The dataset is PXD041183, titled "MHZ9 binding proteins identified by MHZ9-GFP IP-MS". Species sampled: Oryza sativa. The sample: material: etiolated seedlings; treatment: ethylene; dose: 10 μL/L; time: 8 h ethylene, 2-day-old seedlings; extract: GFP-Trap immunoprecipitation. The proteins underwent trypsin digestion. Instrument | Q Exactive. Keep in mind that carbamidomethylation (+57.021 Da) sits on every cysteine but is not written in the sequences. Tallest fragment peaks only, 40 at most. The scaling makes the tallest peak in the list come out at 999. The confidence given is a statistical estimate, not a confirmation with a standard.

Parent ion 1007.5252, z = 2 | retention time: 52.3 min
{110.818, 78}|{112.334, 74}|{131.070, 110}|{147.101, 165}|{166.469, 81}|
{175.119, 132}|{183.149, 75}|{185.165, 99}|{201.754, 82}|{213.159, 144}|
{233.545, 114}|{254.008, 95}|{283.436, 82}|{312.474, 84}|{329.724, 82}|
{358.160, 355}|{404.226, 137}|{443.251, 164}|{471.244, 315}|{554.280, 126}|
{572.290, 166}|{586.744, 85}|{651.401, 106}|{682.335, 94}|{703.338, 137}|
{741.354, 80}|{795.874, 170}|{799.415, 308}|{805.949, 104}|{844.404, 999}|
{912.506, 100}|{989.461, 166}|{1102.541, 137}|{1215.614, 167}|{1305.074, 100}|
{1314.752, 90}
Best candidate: (+42.01)-SLDITQVLLSAQSPDGATR (confident)
Mods: acetylation on the N-terminus; Formula: C85H144N24O32; Theoretical neutral mass: 2013.0378 Da; Error: -1.0 ppm; Share of listed intensity explained: 49%; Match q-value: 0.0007; Protein: Importin-beta N-terminal domain containing protein, expressed (LOC_Os12g38110, Q9ZWR4); Order not shown by the fragments: S1-D3, Q6-V7, S10-Q12, S13-D15, G16-T18
Ions assigned:
175.119	y1
404.226	y4
703.338	y7
989.461	y10
1102.541	y11
1215.614	y12
358.160	b3
471.244	b4
572.290	b5
799.415	b7
912.506	b8
554.280	b5-H2O
682.335	b6-H2O
443.251	a4
185.165	int VL-CO
213.159	int VL